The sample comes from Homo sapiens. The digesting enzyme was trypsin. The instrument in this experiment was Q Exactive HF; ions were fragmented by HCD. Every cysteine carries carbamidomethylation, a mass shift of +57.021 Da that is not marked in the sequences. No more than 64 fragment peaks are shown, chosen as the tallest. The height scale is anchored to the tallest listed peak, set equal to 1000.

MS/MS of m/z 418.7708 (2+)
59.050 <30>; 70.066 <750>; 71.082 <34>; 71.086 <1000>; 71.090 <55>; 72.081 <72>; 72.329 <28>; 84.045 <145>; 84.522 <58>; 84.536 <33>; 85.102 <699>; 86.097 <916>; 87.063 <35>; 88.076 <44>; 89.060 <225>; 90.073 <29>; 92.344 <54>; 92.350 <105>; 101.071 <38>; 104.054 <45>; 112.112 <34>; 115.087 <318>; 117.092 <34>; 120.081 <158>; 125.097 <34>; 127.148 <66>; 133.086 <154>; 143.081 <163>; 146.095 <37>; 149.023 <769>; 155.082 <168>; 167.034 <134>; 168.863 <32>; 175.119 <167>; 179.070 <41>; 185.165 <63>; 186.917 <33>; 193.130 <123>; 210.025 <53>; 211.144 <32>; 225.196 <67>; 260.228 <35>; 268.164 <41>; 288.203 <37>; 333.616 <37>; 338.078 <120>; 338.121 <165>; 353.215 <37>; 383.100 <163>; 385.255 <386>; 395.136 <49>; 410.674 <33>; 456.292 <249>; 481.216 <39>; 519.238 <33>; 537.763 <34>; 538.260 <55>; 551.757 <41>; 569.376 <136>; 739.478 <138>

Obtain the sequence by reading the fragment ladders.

The precursor ion (m/z 418.7708, charge 2+) has a neutral mass of 835.527 Da.

With water plus a proton (19.018) as the starting point, the y ladder from the C-terminus reads:
y1 175.119: +156.101 = R
y2 288.203: +113.084 = L/I
y3 385.255: +97.052 = P
y4 456.292: +71.037 = A
y5 569.376: +113.084 = L/I
y7 739.478: +170.102 = a mass that would fit A + V, or G + L/I
From the end of the y ladder to the whole peptide (MH+): 97.06 = P

b ladder as read from the N-terminus, with a proton (1.007) as the base:
b2 155.082: +154.075 = a mass that would fit G + P
b3 268.164: +113.082 = L/I

Across the two ladders, b 155.082 to the complement of y 739.478: 57.02 = G

The matched peptide reads PGLLAPLR and has a calculated mass of 835.528 Da. The mass differences alone cannot distinguish L from I.

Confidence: 99%
Peak identities:
175.119,y1
288.203,y2
385.255,y3
456.292,y4
569.376,y5
739.478,y7
155.082,b2
268.164,b3
70.066,Imm-P
86.097,Imm-L/I